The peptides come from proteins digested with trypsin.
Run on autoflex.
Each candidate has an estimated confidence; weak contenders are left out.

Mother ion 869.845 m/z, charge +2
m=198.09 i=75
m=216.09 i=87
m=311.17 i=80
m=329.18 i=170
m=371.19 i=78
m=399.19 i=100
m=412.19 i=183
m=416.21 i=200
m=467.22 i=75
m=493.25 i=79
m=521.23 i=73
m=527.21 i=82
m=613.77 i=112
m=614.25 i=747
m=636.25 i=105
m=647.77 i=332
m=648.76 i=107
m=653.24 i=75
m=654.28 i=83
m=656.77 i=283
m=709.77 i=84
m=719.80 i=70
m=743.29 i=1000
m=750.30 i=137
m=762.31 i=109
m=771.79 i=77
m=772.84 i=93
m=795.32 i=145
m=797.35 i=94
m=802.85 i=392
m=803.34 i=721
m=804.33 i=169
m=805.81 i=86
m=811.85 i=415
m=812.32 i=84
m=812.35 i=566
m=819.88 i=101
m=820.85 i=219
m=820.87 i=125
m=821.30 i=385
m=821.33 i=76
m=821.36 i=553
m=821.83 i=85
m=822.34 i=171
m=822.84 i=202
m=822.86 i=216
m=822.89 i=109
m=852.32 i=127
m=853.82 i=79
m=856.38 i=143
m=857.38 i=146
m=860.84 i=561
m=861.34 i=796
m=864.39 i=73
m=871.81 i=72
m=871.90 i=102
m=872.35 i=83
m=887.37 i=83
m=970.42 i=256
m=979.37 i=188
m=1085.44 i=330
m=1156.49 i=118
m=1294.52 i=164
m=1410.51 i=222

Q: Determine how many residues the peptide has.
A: Length: 16 residues.

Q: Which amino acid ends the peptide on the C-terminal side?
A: Histidine [H].

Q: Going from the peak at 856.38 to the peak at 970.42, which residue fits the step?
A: Delta = 114.04; match: asparagine (N) (residue mass 114.04).

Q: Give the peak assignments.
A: 198.09 b2-H2O, 216.09 b2, 311.17 b3-H2O, 329.18 b3, 399.19 b4-NH3, 412.19 y4, 416.21 b4, 614.25 y6, 653.24 y12-H2O++, 656.77 y13-H3PO4++, 743.29 y7, 762.31 y14++, 805.81 y15++, 820.85 parent-H3PO4++, 856.38 y8, 860.84 parent-H2O++, 861.34 parent-NH3++, 970.42 y9, 979.37 b9-NH3, 1085.44 y10, 1156.49 y11, 1410.51 y13

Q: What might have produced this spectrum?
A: QSLSS[Phospho]ADNLESDAQGH [near certain, 98%]

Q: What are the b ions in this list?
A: b2, b3 and b4.